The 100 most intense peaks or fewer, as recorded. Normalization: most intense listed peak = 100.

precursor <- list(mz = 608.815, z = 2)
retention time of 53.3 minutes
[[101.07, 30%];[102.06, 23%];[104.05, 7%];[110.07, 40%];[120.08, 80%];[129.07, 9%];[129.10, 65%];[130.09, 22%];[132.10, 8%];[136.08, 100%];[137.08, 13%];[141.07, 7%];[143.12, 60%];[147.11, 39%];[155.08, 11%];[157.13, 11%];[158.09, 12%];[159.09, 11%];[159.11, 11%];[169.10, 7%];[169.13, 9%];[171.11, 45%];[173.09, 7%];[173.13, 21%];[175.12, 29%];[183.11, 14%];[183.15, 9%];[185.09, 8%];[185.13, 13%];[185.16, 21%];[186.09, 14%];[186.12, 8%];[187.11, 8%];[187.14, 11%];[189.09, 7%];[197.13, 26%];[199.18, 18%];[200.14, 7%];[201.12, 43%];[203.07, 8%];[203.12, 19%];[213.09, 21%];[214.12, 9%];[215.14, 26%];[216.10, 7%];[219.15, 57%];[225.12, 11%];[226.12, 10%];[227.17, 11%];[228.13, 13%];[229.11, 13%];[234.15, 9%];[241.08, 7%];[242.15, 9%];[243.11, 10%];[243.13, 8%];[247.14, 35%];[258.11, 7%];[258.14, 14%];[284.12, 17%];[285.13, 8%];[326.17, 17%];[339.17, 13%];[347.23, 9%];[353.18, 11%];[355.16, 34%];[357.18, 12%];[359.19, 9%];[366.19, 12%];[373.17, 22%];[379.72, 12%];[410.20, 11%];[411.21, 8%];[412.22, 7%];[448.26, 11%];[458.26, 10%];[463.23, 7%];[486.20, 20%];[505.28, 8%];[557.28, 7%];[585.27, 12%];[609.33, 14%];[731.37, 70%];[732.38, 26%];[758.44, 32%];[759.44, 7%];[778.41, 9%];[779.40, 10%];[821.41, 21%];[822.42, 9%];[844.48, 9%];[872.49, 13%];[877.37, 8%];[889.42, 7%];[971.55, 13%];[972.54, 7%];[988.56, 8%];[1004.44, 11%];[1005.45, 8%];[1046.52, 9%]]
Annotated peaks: y1 +K at 147.11; y4 +AMV at 448.26; y7 +PGE at 731.37; y7(2+) at 366.19; y10 +SDI at 1046.52; b2 +GL at 171.11; b3 +S at 258.14; b4 +D at 373.17; y1-18 at 129.10; y1-17 at 130.09; b4-18 at 355.16; a2 at 143.12; internal GEA at 258.11; internal PGE at 284.12; internal DIP at 326.17; internal PGEAM at 486.20; imm E at 102.06; imm M at 104.05; y7 M+1 at 732.38
Potential peptides:
- GLSDIPGEAMVK [99%]
PTMs: none
Monoisotopic mass: 1215.6169 Da
Backbone bonds with an ion: 6 of 11
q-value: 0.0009
Neutral mass: 1215.615 Da
Termini: one end was not made by the enzyme
Stretches of unproven order: G1-L2, P6-E8, A9-V11

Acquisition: The specimen is from Drosophila melanogaster. For digestion, trypsin was used. Fragment spectra were generated by HCD and measured on Q Exactive.